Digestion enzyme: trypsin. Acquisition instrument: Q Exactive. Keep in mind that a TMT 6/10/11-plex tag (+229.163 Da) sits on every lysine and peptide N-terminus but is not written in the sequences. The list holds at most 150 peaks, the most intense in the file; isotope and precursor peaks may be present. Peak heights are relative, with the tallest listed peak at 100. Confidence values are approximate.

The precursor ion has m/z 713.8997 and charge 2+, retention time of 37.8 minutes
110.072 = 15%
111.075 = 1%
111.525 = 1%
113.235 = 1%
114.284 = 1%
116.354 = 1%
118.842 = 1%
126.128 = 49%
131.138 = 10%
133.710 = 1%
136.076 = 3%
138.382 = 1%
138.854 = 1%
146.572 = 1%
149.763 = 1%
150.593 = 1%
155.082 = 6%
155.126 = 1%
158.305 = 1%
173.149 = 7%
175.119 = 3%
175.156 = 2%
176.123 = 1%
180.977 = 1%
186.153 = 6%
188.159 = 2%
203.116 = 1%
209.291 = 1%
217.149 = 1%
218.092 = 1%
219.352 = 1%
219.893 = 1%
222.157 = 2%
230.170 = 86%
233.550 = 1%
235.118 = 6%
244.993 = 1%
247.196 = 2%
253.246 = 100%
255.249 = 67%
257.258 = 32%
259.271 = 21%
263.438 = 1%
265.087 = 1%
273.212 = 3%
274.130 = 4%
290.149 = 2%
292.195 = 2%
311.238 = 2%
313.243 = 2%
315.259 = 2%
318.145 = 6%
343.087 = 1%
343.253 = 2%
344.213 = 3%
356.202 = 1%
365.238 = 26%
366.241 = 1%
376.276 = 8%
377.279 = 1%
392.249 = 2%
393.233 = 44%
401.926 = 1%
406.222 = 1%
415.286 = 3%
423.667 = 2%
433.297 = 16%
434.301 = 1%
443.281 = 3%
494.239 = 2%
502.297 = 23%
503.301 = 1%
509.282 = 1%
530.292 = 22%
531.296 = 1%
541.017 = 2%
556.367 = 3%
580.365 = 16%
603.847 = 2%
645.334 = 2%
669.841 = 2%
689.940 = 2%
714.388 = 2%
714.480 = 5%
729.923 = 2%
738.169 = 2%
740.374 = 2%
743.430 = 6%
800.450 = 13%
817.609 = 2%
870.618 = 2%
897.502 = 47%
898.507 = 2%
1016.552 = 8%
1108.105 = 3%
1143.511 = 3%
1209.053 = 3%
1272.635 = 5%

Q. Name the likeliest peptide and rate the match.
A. YHPGYFGK
P(correct): 99%

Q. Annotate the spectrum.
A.
376.276: y1
433.297: y2
580.365: y3
743.430: y4
800.450: y5
897.502: y6
393.233: b1
530.292: b2
415.286: y2-H2O
365.238: a1
502.297: a2
318.145: int PGY
110.072: immonium H
136.076: immonium Y
230.170: intact tag
126.128: reporter ion
131.138: reporter ion
111.075: immonium H isotope
366.241: a1 isotope
377.279: y1 isotope
434.301: y2 isotope
503.301: a2 isotope
531.296: b2 isotope
898.507: y6 isotope

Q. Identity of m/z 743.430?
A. Assignment for m/z 743.430: y4, i.e. the last 4 residues (YFGK), charge 1+.

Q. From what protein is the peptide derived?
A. 60S ribosomal protein L27a-3 (KIW84_045217, A0A9D5ATY2, Pisum sativum), residues 48 to 55 (shared; other genes: 4).